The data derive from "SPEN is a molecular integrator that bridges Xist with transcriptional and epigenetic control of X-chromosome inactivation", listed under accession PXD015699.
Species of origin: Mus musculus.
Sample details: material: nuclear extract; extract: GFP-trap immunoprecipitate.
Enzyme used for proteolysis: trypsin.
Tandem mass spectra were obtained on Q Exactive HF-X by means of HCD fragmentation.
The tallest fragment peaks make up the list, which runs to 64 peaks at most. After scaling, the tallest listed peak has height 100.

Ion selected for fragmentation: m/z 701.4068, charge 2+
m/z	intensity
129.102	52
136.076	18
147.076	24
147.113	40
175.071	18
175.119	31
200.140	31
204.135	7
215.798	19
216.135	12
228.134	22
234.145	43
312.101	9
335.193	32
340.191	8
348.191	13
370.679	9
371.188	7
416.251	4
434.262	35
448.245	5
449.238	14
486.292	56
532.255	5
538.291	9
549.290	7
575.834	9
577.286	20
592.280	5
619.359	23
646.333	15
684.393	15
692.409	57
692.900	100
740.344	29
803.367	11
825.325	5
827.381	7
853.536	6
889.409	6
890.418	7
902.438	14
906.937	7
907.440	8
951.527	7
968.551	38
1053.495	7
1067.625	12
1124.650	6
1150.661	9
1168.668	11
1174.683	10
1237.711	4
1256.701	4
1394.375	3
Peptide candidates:
1) QVIVRKEDVTSK (confident)
Modified residues: none
Formula: C60H108N18O20
Explained intensity: 55%
Cleavages seen: 6 of 11
Protein match: Anillin (Anln, Q8K298)
Measured neutral mass: 1400.799 Da
Stretches of unproven order: Q1-V2, I3-E7
Fragment matches: y1 147.113; y2 234.145; y3 335.193; y4 434.262; y5 549.290; y10 1174.683; b2 228.134; b7 853.536; b8 968.551; b9 1067.625; b10 1168.668; y1-H2O 129.102; y2-H2O 216.135; y4-H2O 416.251; y5-NH3 532.255; b8-NH3 951.527; b10-H2O 1150.661; b10-H2O^2 575.834; a2 200.140; precursor-H2O^2 692.409; precursor-NH3^2 692.900